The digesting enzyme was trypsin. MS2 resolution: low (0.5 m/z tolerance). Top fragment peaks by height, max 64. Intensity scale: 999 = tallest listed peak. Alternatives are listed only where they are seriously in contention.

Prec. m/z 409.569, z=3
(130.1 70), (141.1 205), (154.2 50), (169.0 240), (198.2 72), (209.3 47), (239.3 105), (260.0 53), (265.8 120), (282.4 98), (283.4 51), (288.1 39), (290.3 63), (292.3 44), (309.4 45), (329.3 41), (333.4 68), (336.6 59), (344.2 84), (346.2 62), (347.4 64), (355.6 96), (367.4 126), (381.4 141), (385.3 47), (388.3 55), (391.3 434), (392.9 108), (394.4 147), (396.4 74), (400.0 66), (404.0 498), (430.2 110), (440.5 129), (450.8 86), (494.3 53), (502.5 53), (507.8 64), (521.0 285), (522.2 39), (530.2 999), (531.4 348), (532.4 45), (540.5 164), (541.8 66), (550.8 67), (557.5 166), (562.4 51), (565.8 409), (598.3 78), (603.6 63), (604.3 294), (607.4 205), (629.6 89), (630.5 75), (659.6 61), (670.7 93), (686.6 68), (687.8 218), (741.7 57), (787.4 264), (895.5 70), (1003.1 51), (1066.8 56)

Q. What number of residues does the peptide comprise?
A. Residues: 12.

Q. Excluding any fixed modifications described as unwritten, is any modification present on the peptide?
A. No, none.

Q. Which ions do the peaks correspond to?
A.
530.2	y4
565.8	y11++
531.4	y4 iso1
787.4	y7
169.0	b2
141.1	a2
394.4	y7++
265.8	y4++
450.8	y8++
344.2	y6++
598.3	b7
198.2	a3
130.1	y1-NH3

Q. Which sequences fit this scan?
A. {"PAGTLTGVHFVK": "high"}

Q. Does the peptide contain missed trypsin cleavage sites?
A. The peptide contains none.

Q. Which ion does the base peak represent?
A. The ion observed at m/z 530.2 is y4. It represents the last 4 residues (HFVK), charge 1+.

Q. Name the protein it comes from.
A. Carbohydrate-binding module family 13 protein (M408DRAFT_26567, A0A0C2WEV1), residues 235 to 246.

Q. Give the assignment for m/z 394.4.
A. You are looking at y7++ at m/z 394.4, which corresponds to the last 7 residues (TGVHFVK), charge 2+.